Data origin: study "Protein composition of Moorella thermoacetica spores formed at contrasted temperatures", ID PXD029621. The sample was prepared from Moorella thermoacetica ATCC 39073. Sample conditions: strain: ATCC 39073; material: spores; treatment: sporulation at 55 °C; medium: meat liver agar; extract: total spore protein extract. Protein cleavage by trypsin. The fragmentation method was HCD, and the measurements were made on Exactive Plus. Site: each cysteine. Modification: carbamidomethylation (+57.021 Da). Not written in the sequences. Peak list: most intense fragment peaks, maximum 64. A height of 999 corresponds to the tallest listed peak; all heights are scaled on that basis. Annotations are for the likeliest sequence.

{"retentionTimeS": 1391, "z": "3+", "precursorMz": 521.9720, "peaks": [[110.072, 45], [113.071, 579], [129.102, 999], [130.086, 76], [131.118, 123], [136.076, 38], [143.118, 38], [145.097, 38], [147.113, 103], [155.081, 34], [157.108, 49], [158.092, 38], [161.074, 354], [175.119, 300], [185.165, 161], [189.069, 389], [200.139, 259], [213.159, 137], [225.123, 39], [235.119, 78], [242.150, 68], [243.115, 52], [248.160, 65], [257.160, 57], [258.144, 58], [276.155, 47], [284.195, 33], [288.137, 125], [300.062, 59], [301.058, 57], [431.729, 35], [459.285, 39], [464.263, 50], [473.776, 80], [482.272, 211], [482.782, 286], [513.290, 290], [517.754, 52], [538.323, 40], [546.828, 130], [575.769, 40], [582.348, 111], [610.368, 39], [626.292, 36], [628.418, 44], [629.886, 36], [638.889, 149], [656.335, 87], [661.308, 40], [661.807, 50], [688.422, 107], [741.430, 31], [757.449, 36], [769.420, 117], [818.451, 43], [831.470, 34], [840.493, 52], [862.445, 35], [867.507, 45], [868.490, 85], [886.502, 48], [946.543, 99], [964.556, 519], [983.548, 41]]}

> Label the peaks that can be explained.
147.11 [y1+ +K], 248.16 [y2+ +T], 482.27 [y4+ +PH], 610.37 [y5+ +K], 867.51 [y8+ +GSI], 964.56 [y9+ +P], 482.78 [y9++], 546.83 [y10++ +K], 582.35 [y11++ +A], 638.89 [y12++ +L], 688.42 [y13++ +V], 459.29 [y13+++], 189.07 [b2+ +GM], 288.14 [b3+ +V], 129.10 [y1-H2O+], 130.09 [y1-NH3+], 464.26 [y4-H2O+], 946.54 [y9-H2O+], 473.78 [y9-H2O++], 629.89 [y12-H2O++], 161.07 [a2+], 155.08 [internal PG], 185.17 [internal VL-CO], 200.14 [internal AK], 213.16 [internal VL], 235.12 [internal PH], 258.14 [internal GSI], 284.20 [internal VLA], 110.07 [H immonium]

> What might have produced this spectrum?
1. GMVLAKPGSIKPHTK - almost certain, 99%